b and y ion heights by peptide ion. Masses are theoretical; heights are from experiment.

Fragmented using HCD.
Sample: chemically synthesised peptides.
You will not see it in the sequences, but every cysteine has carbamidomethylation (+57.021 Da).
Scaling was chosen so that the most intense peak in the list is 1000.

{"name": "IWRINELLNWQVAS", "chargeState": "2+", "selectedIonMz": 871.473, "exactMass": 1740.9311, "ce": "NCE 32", "peakList": [[106.050, 20, "y1"], [177.087, 80, "y2"], [276.155, 40, "y3"], [300.171, 20, "b2"], [404.214, 40, "y4"], [456.272, 100, "b3"], [463.266, 70, "b7^2"], [519.808, 70, "b8^2"], [569.356, 40, "b4"], [576.830, 120, "b9^2"], [669.870, 350, "b10^2"], [683.399, 90, "b5"], [733.899, 80, "b11^2"], [783.433, 140, "b12^2"], [812.441, 310, "b6"], [925.525, 430, "b7"], [1038.609, 610, "b8"], [1152.652, 1000, "b9"], [1338.732, 270, "b10"], [1466.790, 210, "b11"]]}

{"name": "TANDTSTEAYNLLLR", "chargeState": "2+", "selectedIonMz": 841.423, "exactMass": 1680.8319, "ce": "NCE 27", "peakList": [[173.092, 230, "b2"], [175.119, 140, "y1"], [287.135, 90, "b3"], [288.203, 190, "y2"], [401.287, 210, "y3"], [402.162, 250, "b4"], [503.210, 190, "b5"], [514.371, 100, "y4"], [590.242, 50, "b6"], [628.414, 260, "y5"], [640.846, 20, "y11^2"], [691.289, 20, "b7"], [755.381, 50, "y13^2"], [791.477, 450, "y6"], [820.332, 40, "b8"], [862.515, 690, "y7"], [891.369, 40, "b9"], [991.557, 550, "y8"], [1054.432, 20, "b10"], [1092.605, 660, "y9"], [1168.475, 10, "b11"], [1179.637, 1000, "y10"], [1280.684, 490, "y11"], [1394.643, 10, "b13"], [1395.711, 310, "y12"], [1509.754, 140, "y13"]]}

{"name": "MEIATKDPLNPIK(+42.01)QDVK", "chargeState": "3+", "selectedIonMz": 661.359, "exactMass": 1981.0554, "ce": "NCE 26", "peakList": [[147.113, 50, "y1"], [246.181, 80, "y2"], [261.090, 760, "b2"], [374.174, 100, "b3"], [435.258, 430, "y7^2"], [489.267, 50, "y4"], [492.280, 180, "y8^2"], [659.372, 280, "y5"], [718.909, 60, "y12^2"], [769.433, 240, "y13^2"], [772.456, 60, "y6"], [789.381, 50, "b7"], [804.951, 770, "y14^2"], [861.493, 1000, "y15^2"], [869.509, 920, "y7"], [926.015, 230, "y16^2"], [983.552, 230, "y8"], [999.518, 180, "b9"], [1113.561, 80, "b10"], [1193.689, 150, "y10"], [1308.716, 70, "y11"]]}

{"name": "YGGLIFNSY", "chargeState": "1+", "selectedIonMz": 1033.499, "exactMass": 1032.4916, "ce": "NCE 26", "peakList": [[269.113, 120, "y2"], [278.114, 180, "b3"], [383.156, 120, "y3"], [391.198, 1000, "b4"], [504.282, 740, "b5"], [530.225, 450, "y4"], [643.309, 230, "y5"], [651.350, 520, "b6"], [765.393, 270, "b7"], [813.414, 40, "y7"], [852.425, 240, "b8"], [870.436, 30, "y8"]]}

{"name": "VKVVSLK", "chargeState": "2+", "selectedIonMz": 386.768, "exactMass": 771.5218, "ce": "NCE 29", "peakList": [[147.113, 300, "y1"], [228.171, 180, "b2"], [260.197, 190, "y2"], [327.239, 120, "b3"], [337.234, 320, "y6^2"], [347.229, 470, "y3"], [446.297, 330, "y4"], [513.340, 40, "b5"], [545.366, 1000, "y5"], [673.461, 280, "y6"]]}

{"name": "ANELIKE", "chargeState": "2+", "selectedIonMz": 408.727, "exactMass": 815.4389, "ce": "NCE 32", "peakList": [[148.060, 170, "y1"], [186.087, 410, "b2"], [276.155, 1000, "y2"], [315.130, 200, "b3"], [389.239, 420, "y3"], [428.214, 50, "b4"], [502.324, 170, "y4"], [631.366, 190, "y5"], [745.409, 80, "y6"]]}

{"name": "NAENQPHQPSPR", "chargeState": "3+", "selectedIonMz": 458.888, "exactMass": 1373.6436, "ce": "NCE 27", "peakList": [[175.119, 20, "y1"], [186.087, 350, "b2"], [228.632, 30, "y4^2"], [272.172, 90, "y2"], [315.130, 110, "b3"], [359.204, 30, "y3"], [361.191, 110, "y6^2"], [409.717, 910, "y7^2"], [429.173, 30, "b4"], [456.257, 1000, "y4"], [473.746, 70, "y8^2"], [530.768, 650, "y9^2"], [584.315, 310, "y5"], [595.289, 1000, "y10^2"], [600.773, 90, "b11^2"], [630.808, 540, "y11^2"], [721.374, 110, "y6"], [818.427, 560, "y7"], [946.485, 20, "y8"]]}

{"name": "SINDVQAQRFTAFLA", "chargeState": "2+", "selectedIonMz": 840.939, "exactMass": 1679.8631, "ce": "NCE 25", "peakList": [[201.123, 190, "b2"], [203.139, 420, "y2"], [315.166, 110, "b3"], [350.207, 250, "y3"], [421.245, 80, "y4"], [430.193, 370, "b4"], [506.762, 60, "b9^2"], [522.292, 30, "y5"], [529.262, 220, "b5"], [580.296, 70, "b10^2"], [630.820, 280, "b11^2"], [657.320, 940, "b6"], [666.339, 1000, "b12^2"], [669.361, 30, "y6"], [728.357, 110, "b7"], [739.873, 810, "b13^2"], [740.881, 40, "y13^2"], [796.415, 310, "b14^2"], [825.462, 200, "y7"], [856.416, 40, "b8"], [953.520, 200, "y8"], [1012.517, 160, "b9"], [1024.557, 360, "y9"], [1152.616, 510, "y10"], [1159.585, 190, "b10"], [1251.684, 80, "y11"], [1260.633, 270, "b11"], [1331.670, 500, "b12"], [1366.711, 70, "y12"], [1478.739, 310, "b13"], [1480.754, 70, "y13"]]}